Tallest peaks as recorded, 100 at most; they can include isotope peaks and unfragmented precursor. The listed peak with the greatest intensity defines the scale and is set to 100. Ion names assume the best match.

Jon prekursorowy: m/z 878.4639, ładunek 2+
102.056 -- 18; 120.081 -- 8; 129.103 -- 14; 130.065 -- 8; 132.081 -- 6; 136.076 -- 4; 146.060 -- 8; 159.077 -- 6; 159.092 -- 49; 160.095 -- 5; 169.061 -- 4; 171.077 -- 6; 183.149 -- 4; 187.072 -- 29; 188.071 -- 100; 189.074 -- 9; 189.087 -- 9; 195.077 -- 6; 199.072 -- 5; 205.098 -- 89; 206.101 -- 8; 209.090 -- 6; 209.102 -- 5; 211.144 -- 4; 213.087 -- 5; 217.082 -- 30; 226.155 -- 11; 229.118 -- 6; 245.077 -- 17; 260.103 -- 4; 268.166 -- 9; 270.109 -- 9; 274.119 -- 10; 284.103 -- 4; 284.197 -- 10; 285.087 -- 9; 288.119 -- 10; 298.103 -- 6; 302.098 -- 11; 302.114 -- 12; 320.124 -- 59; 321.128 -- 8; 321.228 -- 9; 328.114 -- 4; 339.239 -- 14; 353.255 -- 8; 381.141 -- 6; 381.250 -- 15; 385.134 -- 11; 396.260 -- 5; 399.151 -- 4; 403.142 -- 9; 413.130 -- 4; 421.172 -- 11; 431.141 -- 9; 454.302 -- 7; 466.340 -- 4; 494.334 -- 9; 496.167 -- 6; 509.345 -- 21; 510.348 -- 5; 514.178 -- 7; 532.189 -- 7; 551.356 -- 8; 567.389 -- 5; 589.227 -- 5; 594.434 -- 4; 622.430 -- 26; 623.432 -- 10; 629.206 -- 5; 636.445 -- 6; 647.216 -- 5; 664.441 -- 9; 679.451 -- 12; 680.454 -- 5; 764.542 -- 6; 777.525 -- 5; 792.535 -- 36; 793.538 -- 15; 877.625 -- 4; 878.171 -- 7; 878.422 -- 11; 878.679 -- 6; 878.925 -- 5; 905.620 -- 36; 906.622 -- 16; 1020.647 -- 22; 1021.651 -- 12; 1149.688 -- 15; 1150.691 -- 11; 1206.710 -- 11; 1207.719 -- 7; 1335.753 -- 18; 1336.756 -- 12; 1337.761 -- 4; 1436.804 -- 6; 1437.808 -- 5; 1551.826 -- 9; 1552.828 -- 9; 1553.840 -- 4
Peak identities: 205.10 -> y(1) | 320.12 -> y(2) | 421.17 -> y(3) | 226.16 -> b(2) | 339.24 -> b(3) | 396.26 -> b(4) | 509.35 -> b(5) | 622.43 -> b(6) | 679.45 -> b(7) | 792.54 -> b(8) | 905.62 -> b(9) | 1020.65 -> b(10) | 1149.69 -> b(11) | 1206.71 -> b(12) | 1335.75 -> b(13) | 1436.80 -> b(14) | 1551.83 -> b(15) | 302.11 -> y(2)-H2O | 589.23 -> y(5)-H2O | 321.23 -> b(3)-H2O | 594.43 -> a(6) | 764.54 -> a(8) | 877.63 -> a(9) | 159.08 -> EG-CO internal | 169.06 -> EG-H2O internal | 183.15 -> PL-CO internal | 187.07 -> EG internal | 189.09 -> TD-CO internal | 199.07 -> TD-H2O internal | 211.14 -> PL internal | 217.08 -> TD internal | 229.12 -> ID internal | 245.08 -> DE internal | 268.17 -> PLG internal | 270.11 -> GET-H2O internal | 284.20 -> LGL internal | 288.12 -> GET internal | 302.10 -> DEG internal | 381.25 -> PLGL internal | 431.14 -> DEGE internal | 494.33 -> PLGLL internal | 551.36 -> PLGLLG internal | 102.06 -> Imm-E | 159.09 -> Imm-W | 160.10 -> Imm-W isotope | 206.10 -> y(1) isotope | 321.13 -> y(2) isotope | 510.35 -> b(5) isotope | 623.43 -> b(6) isotope | 680.45 -> b(7) isotope | 793.54 -> b(8) isotope | 906.62 -> b(9) isotope | 1021.65 -> b(10) isotope | 1150.69 -> b(11) isotope | 1207.72 -> b(12) isotope | 1336.76 -> b(13) isotope | 1337.76 -> b(13) 2nd isotope | 1437.81 -> b(14) isotope | 1552.83 -> b(15) isotope | 1553.84 -> b(15) 2nd isotope
Putative peptide: KPLGLLGLIDEGETDW
Chance of being right: 99%
Lower-ranked matches: -
PTMs: none
Elemental formula: C80H126N18O26
Precursor error: +2.4 ppm
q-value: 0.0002

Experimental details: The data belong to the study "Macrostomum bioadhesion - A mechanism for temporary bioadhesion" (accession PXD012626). The biological material was derived from Macrostomum lignano. Sample details: strain: DV1; material: tail tissue; extract: deglycosylated. Peptides were produced with Lys-N as the protease. Data were collected with HCD fragmentation on Q Exactive.